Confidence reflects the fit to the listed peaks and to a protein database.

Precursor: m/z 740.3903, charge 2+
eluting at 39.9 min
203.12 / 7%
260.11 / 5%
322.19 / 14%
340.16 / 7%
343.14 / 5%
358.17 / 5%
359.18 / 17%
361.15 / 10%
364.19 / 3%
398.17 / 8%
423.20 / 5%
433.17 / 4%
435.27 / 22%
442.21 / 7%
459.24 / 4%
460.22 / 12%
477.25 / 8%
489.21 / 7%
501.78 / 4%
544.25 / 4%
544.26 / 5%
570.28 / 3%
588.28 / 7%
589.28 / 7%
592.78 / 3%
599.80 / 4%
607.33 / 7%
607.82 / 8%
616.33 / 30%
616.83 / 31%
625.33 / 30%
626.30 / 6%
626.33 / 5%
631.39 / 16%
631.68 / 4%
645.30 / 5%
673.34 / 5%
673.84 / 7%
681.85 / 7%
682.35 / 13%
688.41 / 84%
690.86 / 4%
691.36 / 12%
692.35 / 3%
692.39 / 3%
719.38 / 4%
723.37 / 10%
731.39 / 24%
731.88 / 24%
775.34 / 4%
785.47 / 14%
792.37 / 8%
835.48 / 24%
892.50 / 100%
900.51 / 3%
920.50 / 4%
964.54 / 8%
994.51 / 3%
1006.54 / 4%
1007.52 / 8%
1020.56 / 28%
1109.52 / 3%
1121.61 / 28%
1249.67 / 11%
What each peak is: y2 +FR at 322.19, y3 +L at 435.27, y5 +PV at 631.39, y6 +G at 688.41, y7 +F at 835.48, y8 +G at 892.50, y9 +Q at 1020.56, y10 +T at 1121.61, y11 +Q at 1249.67, y11++ at 625.33, y12++ +M at 690.86, b3 +VMQ at 359.18, b4 +T at 460.22, b5 +Q at 588.28, b6 +G at 645.30, b7 +F at 792.37, y11-H2O++ at 616.33, y12-H2O++ at 681.85, y12-NH3++ at 682.35, b4-H2O at 442.21, b7-NH3 at 775.34, p-H2O++ at 731.39, p-NH3++ at 731.88, int(QTQ-H2O) at 340.16, int(MQT-H2O) at 343.14, int(QTQ) at 358.17, int(MQT) at 361.15, int(MQTQ) at 489.21, y11-H2O++ iso1 at 616.83
Putative peptide: VMQTQGFGPVLFR, very strong
Mods: none
Elemental formula: C68H106N18O17S
Calculated mass: 1478.7704 Da
Mass error: -2.9 ppm
Share of listed intensity explained: 75%
Backbone bonds with an ion: 10 of 12
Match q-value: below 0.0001
Order not fixed by the main ion series: P9-V10, F12-R13

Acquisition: Sample from Flavobacterium sp. F52. Sample details: material: whole cells; medium: minimal A medium with glucose. enzyme=trypsin. The instrument was Orbitrap Fusion.